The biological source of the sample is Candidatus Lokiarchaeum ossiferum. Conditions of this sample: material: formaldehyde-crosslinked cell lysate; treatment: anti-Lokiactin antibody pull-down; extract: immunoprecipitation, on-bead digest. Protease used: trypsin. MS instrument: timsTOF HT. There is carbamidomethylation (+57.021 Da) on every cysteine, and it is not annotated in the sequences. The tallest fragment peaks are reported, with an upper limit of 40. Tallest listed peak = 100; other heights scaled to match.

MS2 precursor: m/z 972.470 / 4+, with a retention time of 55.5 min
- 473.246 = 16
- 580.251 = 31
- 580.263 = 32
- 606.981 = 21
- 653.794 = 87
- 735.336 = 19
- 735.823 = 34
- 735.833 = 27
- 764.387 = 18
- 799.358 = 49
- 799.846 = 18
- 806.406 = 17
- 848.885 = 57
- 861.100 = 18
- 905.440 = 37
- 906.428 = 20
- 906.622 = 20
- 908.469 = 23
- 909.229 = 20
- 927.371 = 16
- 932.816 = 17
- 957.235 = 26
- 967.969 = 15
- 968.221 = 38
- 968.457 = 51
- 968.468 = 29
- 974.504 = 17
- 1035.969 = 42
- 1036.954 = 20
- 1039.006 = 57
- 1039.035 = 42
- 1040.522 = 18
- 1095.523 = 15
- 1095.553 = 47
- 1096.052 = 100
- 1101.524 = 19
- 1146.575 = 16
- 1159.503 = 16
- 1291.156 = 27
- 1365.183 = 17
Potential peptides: no reliable match
Observed mass: 3885.851 Da